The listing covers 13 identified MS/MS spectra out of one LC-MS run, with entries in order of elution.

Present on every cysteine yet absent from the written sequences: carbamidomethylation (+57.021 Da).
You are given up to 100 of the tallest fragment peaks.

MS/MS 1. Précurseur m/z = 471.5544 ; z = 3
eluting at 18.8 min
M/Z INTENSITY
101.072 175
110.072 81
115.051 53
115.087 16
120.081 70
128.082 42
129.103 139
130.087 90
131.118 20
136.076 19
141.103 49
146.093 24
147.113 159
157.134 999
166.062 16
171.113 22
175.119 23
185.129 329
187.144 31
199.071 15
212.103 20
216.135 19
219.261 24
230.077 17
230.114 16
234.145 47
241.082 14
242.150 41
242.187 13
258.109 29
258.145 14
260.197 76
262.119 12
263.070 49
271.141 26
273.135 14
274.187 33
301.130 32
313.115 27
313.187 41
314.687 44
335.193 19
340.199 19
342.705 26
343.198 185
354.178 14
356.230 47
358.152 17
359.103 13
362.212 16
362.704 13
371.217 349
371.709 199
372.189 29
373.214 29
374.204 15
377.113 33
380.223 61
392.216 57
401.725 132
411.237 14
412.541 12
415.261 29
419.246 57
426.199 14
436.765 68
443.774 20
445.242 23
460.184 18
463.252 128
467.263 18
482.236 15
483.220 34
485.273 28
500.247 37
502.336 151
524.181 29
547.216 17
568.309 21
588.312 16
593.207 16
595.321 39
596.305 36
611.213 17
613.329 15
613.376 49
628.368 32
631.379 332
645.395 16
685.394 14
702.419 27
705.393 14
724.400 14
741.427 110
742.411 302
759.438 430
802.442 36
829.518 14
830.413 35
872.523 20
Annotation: 147.113: y1 +K, 234.145: y2 +S, 335.193: y3 +T, 392.216: y4 +G, 463.252: y5 +A, 705.393: y6 +K(gg), 802.442: y7 +P, 401.725: y7++, 445.242: y8++ +S, 263.070: b2 +M(ox)D, 377.113: b3 +N, 524.181: b4 +F, 611.213: b5 +S, 129.103: y1-H2O, 130.087: y1-NH3, 216.135: y2-H2O, 374.204: y4-H2O, 199.071: b2-CH4SO, 313.115: b3-CH4SO, 359.103: b3-H2O, 460.184: b4-CH4SO, 547.216: b5-CH4SO, 593.207: b5-H2O, 120.081: immonium F
Putative peptide: M(ox)DNFSPK(gg)AGTSK (0.90)
From protein: E3 ubiquitin-protein ligase Topors (TOPORS, Q9NS56)
Taxon: Homo sapiens

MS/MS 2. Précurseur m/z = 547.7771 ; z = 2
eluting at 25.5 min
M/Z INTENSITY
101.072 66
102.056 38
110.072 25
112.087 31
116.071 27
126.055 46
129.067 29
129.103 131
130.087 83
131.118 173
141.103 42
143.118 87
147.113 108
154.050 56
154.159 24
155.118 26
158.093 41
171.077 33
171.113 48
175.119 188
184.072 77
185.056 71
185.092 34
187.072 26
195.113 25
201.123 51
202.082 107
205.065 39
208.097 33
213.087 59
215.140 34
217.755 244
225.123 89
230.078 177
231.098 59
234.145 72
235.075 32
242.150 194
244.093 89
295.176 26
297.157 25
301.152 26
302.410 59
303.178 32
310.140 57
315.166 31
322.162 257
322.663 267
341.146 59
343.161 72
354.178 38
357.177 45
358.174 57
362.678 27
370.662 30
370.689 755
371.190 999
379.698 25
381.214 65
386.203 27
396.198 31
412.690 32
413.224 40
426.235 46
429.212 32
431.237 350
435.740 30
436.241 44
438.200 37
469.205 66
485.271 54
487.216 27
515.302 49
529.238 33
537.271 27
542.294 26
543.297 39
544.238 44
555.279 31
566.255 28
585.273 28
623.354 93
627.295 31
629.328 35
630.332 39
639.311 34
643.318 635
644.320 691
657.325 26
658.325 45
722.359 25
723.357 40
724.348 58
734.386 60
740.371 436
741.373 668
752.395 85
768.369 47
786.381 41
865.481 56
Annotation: 147.113: y1 +K, 234.145: y2 +S, 381.214: y3 +F, 623.354: y4 +K(gg), 752.395: y5 +E, 865.481: y6 +L, 230.078: b2 +ND, 343.161: b3 +L, 129.103: y1-H2O, 130.087: y1-NH3, 303.178: y4-H2O++, 734.386: y5-H2O, 202.082: a2, 315.166: a3, 102.056: immonium E
Putative peptide: NDLEK(gg)FSK (0.90)
From protein: Elongation factor G, mitochondrial (GFM1, Q96RP9)
Taxon: Homo sapiens

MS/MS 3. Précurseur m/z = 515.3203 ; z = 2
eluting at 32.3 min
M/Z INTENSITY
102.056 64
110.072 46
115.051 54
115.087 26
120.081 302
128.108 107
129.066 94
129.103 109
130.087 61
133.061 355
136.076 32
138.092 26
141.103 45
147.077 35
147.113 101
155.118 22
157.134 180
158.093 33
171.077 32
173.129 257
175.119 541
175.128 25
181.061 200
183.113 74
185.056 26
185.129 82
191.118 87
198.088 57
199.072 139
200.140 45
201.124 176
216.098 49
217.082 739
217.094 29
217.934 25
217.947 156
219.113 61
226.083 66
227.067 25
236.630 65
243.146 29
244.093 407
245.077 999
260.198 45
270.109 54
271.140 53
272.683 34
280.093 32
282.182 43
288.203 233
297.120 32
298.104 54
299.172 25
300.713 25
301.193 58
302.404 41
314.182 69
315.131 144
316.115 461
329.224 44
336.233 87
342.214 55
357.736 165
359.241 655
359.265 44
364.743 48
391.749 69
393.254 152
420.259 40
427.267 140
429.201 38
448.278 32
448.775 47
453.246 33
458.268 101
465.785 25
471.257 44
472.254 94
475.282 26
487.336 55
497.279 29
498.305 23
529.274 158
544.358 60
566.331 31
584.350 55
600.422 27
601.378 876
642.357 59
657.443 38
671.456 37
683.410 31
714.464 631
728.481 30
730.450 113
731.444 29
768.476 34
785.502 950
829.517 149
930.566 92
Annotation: 147.113: y1 +K, 260.198: y2 +I, 359.265: y3 +V, 730.450: y5 +EK(gg), 829.517: y6 +V, 930.566: y7 +T, 465.785: y7++, 201.124: b2 +VT, 129.103: y1-H2O, 130.087: y1-NH3, 183.113: b2-H2O, 282.182: b3-H2O, 173.129: a2, 102.056: immonium E
Putative peptide: VTVEK(gg)VIK (0.90)
From protein: Plectin (PLEC, Q15149)
Taxon: Homo sapiens

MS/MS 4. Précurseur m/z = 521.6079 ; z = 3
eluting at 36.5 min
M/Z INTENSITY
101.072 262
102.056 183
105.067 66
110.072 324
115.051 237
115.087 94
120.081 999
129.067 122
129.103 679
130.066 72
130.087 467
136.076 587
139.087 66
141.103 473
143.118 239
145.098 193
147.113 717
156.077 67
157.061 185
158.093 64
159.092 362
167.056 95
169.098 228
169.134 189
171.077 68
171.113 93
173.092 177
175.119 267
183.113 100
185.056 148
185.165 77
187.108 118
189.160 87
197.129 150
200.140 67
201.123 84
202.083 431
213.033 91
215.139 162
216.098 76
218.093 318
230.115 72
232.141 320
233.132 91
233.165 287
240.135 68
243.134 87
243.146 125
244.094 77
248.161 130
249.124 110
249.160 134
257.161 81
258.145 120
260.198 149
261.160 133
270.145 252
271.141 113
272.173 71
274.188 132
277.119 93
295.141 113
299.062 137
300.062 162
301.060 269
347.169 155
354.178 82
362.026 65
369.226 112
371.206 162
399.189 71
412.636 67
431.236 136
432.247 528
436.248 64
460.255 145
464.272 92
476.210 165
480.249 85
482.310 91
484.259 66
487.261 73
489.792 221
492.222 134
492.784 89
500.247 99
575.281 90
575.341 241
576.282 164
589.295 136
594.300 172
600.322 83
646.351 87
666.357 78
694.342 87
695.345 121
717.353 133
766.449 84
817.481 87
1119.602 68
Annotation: 147.113: y1 +K, 260.198: y2 +L, 575.341: y5 +SDL, 817.481: y6 +K(gg), 1119.602: y9 +SSQ, 202.083: b2 +SN, 129.103: y1-H2O, 130.087: y1-NH3, 464.272: y7-H2O++, 185.056: b2-NH3, 101.072: immonium Q, 102.056: immonium E
Putative peptide: SNLESSQK(gg)SDLLK (0.90)
From protein: Serine-protein kinase ATM (ATM, Q13315)
Taxon: Homo sapiens

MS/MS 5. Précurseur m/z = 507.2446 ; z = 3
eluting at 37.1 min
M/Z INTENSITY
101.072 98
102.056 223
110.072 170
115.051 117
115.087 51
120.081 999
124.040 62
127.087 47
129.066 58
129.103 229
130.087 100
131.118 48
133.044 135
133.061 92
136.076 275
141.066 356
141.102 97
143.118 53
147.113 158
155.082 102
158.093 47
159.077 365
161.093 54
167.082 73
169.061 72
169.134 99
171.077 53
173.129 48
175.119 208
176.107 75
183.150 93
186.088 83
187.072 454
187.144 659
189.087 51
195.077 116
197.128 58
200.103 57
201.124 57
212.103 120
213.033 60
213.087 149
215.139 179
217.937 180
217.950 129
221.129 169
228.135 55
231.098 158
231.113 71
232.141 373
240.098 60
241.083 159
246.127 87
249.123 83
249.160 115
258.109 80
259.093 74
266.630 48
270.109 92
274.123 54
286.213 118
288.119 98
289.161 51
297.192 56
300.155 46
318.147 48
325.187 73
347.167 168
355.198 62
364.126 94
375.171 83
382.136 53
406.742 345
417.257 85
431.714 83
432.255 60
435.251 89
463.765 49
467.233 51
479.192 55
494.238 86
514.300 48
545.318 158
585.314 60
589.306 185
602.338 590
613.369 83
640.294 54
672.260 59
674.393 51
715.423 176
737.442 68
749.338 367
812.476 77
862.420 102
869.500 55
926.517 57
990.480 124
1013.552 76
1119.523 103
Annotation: 175.119: y1 +R, 232.141: y2 +G, 347.167: y3 +D, 589.306: y4 +K(gg), 749.338: y5 +C, 375.171: y5++, 862.420: y6 +L, 431.714: y6++, 467.233: y7++ +A, 990.480: y8 +G, 1119.523: y9 +E, 187.072: b2 +GE, 288.119: b3 +T, 158.093: y1-NH3, 169.061: b2-H2O, 270.109: b3-H2O, 640.294: b7-H2O, 159.077: a2, 240.098: EGA-H2O internal, 258.109: EGA internal, 300.155: IEG internal, 102.056: immonium E, 133.044: immonium C(cam)
Putative peptide: GETIEGALCK(gg)DGR (0.99)
From protein: Serine protease FAM111B (FAM111B, Q6SJ93)
Taxon: Homo sapiens

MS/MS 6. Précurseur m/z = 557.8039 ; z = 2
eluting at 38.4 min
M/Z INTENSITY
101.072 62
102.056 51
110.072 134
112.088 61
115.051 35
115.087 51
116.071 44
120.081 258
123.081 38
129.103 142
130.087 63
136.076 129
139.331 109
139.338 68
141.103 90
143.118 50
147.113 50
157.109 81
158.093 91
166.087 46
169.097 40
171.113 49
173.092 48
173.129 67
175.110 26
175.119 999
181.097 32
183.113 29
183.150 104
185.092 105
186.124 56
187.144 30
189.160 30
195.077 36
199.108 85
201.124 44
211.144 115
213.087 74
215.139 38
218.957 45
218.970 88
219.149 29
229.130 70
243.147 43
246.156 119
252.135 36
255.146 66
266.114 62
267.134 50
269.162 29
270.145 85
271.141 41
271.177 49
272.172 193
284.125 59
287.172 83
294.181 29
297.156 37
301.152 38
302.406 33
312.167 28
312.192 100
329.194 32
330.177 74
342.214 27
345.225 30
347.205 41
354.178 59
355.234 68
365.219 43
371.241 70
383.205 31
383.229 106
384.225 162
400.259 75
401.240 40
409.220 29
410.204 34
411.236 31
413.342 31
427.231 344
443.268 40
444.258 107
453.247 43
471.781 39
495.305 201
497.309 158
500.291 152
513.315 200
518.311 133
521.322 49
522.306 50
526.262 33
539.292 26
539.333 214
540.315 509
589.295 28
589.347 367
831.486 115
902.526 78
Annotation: 175.119: y1 +R, 272.172: y2 +P, 371.241: y3 +V, 518.311: y4 +F, 589.347: y5 +A, 831.486: y6 +K(gg), 902.526: y7 +A, 500.291: y8++ +P, 213.087: b2 +DP, 284.125: b3 +A, 526.262: b4 +K(gg), 157.109: y1-H2O, 158.093: y1-NH3, 255.146: y2-NH3, 195.077: b2-H2O, 266.114: b3-H2O, 185.092: a2, 411.236: PAK(gg) internal, 112.088: immonium R-NH3, 120.081: immonium F
Putative peptide: DPAK(gg)AFVPR (0.99)
From protein: Glycogen phosphorylase, brain form (PYGB, P11216)
Taxon: Homo sapiens

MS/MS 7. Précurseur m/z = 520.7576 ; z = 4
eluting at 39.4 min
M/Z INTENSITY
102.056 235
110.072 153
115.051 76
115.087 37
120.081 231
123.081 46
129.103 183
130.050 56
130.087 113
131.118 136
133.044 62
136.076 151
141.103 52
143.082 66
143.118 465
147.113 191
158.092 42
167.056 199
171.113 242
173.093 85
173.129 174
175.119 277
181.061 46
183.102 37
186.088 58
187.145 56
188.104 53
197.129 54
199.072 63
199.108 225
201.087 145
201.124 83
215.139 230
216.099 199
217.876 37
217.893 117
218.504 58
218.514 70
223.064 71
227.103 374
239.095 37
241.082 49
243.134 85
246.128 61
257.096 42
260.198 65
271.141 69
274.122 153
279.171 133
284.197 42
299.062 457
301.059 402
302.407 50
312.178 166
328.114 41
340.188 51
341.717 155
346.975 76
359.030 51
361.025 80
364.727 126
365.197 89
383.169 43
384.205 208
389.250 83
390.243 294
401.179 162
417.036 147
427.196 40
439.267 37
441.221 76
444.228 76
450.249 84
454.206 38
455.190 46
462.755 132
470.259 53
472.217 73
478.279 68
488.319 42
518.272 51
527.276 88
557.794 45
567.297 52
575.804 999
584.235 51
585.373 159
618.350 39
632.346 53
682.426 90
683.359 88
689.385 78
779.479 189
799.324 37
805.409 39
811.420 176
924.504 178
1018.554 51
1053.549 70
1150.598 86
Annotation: 175.119: y1 +R, 312.178: y2 +H, 441.221: y3 +E, 683.359: y4 +K(gg), 811.420: y5 +Q, 271.141: y5+++, 924.504: y6 +I, 462.755: y6++, 1053.549: y7 +E, 527.276: y7++, 1150.598: y8 +P, 575.804: y8++, 384.205: y8+++, 632.346: y9++ +L, 216.099: b2 +NT, 401.179: b4 +NA, 472.217: b5 +A, 158.092: y1-NH3, 518.272: y7-H2O++, 199.072: b2-NH3, 383.169: b4-H2O, 454.206: b5-H2O, 455.190: b5-NH3, 584.235: b6-NH3, 799.324: b8-H2O, 188.104: a2, 340.188: LPE internal, 102.056: immonium E, 110.072: immonium H
Putative peptide: NTNAAEESLPEIQK(gg)EHR (0.99)
From protein: Structural maintenance of chromosomes protein 4 (SMC4, Q9NTJ3)
Taxon: Homo sapiens

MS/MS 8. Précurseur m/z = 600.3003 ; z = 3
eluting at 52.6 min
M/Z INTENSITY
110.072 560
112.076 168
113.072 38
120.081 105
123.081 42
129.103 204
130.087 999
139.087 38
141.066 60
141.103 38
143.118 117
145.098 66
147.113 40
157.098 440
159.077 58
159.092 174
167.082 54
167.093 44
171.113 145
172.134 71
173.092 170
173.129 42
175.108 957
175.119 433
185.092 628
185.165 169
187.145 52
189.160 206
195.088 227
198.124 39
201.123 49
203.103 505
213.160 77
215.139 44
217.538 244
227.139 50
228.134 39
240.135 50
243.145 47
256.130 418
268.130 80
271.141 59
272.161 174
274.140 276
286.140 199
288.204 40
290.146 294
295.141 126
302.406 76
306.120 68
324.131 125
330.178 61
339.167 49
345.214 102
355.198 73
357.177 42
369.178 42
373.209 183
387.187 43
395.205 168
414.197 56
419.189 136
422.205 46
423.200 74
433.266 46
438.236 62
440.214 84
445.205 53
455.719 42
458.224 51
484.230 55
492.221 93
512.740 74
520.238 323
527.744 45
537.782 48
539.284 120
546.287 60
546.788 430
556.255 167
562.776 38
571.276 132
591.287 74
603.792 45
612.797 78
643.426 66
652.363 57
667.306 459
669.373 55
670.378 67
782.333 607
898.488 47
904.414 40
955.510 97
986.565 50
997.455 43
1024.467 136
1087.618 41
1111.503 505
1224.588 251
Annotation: 175.119: y1 +R, 290.146: y2 +D, 419.189: y3 +E, 520.238: y4 +T, 667.306: y5 +F, 782.333: y6 +D, 1024.467: y7 +K(gg), 512.740: y7++, 1111.503: y8 +S, 556.255: y8++, 1224.588: y9 +I, 612.797: y9++, 203.103: b2 +TT, 603.792: y9-H2O++, 185.092: b2-H2O, 286.140: b3-H2O, 387.187: b4-H2O, 458.224: b5-H2O, 670.378: b7-H2O, 175.108: a2, 143.118: AV-CO internal, 145.098: TA-CO internal, 171.113: AV internal, 173.092: TA internal, 173.129: IS-CO internal, 185.165: VI-CO internal, 201.123: IS internal, 213.160: VI internal, 256.130: TTA-H2O internal, 272.161: TAV internal, 274.140: TTA internal, 330.178: SK(gg) internal, 373.209: TTAV internal, 445.205: SK(gg)D internal, 120.081: immonium F
Putative peptide: TTTTAVISK(gg)DFTEDR (0.99)
From protein: Diphosphomevalonate decarboxylase (MVD, P53602)
Taxon: Homo sapiens

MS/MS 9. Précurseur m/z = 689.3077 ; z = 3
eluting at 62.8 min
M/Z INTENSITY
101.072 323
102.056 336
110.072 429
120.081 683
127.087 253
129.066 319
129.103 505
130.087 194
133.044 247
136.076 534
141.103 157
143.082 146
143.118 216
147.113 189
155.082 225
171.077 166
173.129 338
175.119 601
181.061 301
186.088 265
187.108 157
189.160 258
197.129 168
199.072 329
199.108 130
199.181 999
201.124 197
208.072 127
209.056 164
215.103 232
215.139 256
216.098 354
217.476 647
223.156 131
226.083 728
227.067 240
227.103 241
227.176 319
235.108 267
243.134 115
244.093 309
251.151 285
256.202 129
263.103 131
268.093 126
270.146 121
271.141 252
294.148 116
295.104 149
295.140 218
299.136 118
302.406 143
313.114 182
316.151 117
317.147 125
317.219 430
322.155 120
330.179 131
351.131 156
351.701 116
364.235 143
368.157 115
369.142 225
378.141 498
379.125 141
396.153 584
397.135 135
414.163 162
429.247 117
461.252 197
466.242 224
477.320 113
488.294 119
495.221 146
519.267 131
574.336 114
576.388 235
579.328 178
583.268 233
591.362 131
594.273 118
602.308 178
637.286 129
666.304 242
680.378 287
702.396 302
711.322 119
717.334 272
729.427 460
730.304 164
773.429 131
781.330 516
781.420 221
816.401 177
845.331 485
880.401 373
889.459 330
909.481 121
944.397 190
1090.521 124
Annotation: 175.119: y1 +R, 322.155: y2 +M(ox), 583.268: y4 +NF, 730.304: y5 +M(ox), 845.331: y6 +D, 944.397: y7 +V, 637.286: y9++ +SK(gg), 244.093: b2 +EN, 519.267: y4-CH4SO, 666.304: y5-CH4SO, 781.330: y6-CH4SO, 880.401: y7-CH4SO, 226.083: b2-H2O, 227.067: b2-NH3, 313.114: b3-H2O, 414.163: b4-H2O, 102.056: a1, 216.098: a2, 120.081: immonium F
Putative peptide: ENSTVDFSK(gg)VDM(ox)NFM(ox)R (0.99)
From protein: Sodium bicarbonate cotransporter 3 (SLC4A7, Q9Y6M7)
Taxon: Homo sapiens

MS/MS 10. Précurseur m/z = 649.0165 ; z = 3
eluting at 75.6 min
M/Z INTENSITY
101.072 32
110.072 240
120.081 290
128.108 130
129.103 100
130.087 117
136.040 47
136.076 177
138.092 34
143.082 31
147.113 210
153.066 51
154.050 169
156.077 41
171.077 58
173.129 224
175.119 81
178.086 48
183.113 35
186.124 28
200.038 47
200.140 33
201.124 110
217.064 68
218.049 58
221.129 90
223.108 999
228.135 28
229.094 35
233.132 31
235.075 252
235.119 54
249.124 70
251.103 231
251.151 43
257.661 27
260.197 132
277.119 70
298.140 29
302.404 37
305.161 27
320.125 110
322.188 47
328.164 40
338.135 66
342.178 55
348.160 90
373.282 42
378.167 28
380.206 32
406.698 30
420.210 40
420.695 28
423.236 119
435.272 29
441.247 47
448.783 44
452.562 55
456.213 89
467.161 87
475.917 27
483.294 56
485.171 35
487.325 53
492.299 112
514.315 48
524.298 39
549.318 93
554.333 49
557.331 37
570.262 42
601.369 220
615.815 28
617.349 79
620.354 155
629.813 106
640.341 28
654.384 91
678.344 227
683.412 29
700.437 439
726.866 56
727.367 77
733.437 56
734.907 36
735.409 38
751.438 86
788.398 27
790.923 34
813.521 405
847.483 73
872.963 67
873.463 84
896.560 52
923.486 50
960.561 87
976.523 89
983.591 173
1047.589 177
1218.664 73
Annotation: 175.119: y1 +R, 322.188: y2 +F, 435.272: y3 +I, 549.318: y4 +N, 620.354: y5 +A, 733.437: y6 +L, 847.483: y7 +N, 976.523: y8 +E, 1218.664: y9 +K(gg), 734.907: y11++ +IH, 872.963: y13++ +FE, 923.486: y14++ +T, 201.124: b2 +VT, 305.161: y2-NH3, 183.113: b2-H2O, 173.129: a2, 378.167: TFE internal, 110.072: immonium H, 120.081: immonium F, 735.409: y11++ iso1, 873.463: y13++ iso1
Putative peptide: VTFEIHK(gg)ENLANIFR (0.99)
From protein: Lipopolysaccharide-responsive and beige-like anchor protein (LRBA, P50851)
Taxon: Homo sapiens

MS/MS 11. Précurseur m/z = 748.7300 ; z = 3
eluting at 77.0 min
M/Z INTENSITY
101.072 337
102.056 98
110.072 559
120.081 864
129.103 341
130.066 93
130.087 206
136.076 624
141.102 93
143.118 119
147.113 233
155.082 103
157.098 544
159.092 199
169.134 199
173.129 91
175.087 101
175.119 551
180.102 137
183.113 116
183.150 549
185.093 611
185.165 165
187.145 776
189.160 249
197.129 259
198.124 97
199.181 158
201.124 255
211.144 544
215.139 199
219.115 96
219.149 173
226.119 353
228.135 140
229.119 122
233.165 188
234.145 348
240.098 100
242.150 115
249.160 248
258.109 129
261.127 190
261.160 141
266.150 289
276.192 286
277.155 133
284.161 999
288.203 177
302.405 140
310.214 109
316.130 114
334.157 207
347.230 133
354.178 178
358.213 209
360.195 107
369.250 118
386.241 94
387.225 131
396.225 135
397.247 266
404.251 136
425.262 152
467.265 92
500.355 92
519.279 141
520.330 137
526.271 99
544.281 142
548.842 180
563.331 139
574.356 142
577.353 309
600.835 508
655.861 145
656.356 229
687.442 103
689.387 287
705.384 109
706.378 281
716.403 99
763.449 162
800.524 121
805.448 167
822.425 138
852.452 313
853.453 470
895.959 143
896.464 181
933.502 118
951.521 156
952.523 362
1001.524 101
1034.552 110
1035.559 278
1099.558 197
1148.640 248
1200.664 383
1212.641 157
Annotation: 175.119: y1 +R, 288.203: y2 +L, 425.262: y3 +H, 706.378: y6 +GSH, 805.448: y7 +V, 933.502: y8 +Q, 1200.664: y11 +PGL, 600.835: y11++, 822.425: y14++ +WEQ, 895.959: y15++ +F, 655.861: y12-H2O++, 656.356: y12-NH3++, 226.119: b3-H2O, 266.150: SVP-H2O internal, 284.161: SVP internal, 310.214: VPL internal, 358.213: PLF internal, 396.225: QPGL internal, 397.247: SVPL internal, 101.072: immonium Q, 102.056: immonium E, 110.072: immonium H, 120.081: immonium F, 159.092: immonium W, 896.464: y15++ iso1
Putative peptide: GSVPLFWEQPGLQVGSHHLR (0.90)
From protein: Synaptojanin-2 (SYNJ2, O15056)
Taxon: Homo sapiens

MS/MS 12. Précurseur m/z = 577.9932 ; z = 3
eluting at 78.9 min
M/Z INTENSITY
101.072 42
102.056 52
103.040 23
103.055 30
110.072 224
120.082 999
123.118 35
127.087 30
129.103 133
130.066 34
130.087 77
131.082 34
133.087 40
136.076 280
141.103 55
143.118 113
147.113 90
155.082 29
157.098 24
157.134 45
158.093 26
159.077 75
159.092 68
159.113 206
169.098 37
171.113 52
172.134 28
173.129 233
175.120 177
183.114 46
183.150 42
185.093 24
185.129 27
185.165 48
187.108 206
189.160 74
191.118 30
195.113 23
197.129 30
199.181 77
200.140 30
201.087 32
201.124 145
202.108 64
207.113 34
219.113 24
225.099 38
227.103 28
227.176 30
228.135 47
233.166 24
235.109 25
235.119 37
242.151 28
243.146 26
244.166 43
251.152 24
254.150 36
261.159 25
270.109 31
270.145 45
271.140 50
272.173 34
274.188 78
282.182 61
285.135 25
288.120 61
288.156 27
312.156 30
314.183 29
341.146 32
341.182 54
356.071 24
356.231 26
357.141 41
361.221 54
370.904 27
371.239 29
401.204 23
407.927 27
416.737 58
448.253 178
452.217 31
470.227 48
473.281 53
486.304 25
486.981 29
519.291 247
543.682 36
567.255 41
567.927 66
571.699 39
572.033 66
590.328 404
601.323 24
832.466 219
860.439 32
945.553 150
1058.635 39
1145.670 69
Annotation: 175.120: y1 +R, 274.188: y2 +V, 361.221: y3 +S, 448.253: y4 +S, 519.291: y5 +A, 590.328: y6 +A, 832.466: y7 +K(gg), 416.737: y7++, 945.553: y8 +L, 473.281: y8++, 1058.635: y9 +L, 1145.670: y10 +S, 187.108: b2 +VS, 158.093: y1-NH3, 169.098: b2-H2O, 282.182: b3-H2O, 159.113: a2, 270.109: SAE-H2O internal, 270.145: SLS-H2O internal, 288.120: SAE internal, 288.156: SLS internal, 401.204: LSAE internal, 102.056: immonium E
Putative peptide: VSLSAESLLK(gg)AASSVR (0.99)
From protein: ETS-related transcription factor Elf-2 (ELF2, Q15723)
Taxon: Homo sapiens

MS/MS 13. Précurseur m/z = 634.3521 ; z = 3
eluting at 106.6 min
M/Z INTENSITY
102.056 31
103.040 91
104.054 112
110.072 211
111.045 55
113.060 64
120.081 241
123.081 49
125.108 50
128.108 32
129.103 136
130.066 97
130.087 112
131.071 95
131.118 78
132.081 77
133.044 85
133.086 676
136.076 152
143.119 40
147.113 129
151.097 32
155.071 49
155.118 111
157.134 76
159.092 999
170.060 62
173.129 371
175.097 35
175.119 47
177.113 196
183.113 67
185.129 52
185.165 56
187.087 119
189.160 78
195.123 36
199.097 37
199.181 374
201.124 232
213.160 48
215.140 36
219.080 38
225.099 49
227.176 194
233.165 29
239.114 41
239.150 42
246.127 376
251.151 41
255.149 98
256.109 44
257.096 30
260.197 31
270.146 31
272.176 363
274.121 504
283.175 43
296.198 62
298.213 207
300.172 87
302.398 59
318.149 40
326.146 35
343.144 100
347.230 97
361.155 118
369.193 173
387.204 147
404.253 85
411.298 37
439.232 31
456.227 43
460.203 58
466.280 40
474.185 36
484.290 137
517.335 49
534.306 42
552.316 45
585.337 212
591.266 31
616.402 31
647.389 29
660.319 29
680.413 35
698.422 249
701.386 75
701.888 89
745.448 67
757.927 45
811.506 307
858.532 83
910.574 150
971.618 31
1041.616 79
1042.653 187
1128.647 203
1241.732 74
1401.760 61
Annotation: 147.113: y1 +K, 260.197: y2 +L, 347.230: y3 +S, 484.290: y4 +H, 585.337: y5 +T, 698.422: y6 +L, 811.506: y7 +I, 910.574: y8 +V, 1041.616: y9 +M, 1128.647: y10 +S, 1241.732: y11 +L, 1401.760: y12 +C, 701.386: y12++, 757.927: y13++ +I, 201.124: b2 +LS, 387.204: b3 +W, 660.319: b5 +IC, 129.103: y1-H2O, 130.087: y1-NH3, 466.280: y4-H2O, 680.413: y6-H2O, 183.113: b2-H2O, 369.193: b3-H2O, 173.129: a2, 318.149: SMV internal, 326.146: THS internal, 343.144: CLS-H2O internal, 361.155: CLS internal, 439.232: LTHS internal, 460.203: WIC internal, 104.054: immonium M, 110.072: immonium H, 133.044: immonium C(cam), 159.092: immonium W, 701.888: y12++ iso1
Putative peptide: LSWICLSMVILTHSLK (0.99)
From protein: Protein O-mannosyl-transferase TMTC3 (TMTC3, Q6ZXV5)
Taxon: Homo sapiens

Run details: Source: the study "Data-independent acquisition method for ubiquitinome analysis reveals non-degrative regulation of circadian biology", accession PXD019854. The sample originates from Homo sapiens. Sample conditions: strain: U2OS; material: cells; treatment: MG132 (proteasome inhibitor); dose: 10 µM; time: 4 h; medium: DMEM with 10% fetal bovine serum; extract: diGly (K-ε-GG) antibody enrichment; fraction: pool P1. The protease here was trypsin. Mass spectrometer: Q Exactive. Fragmentation method: HCD.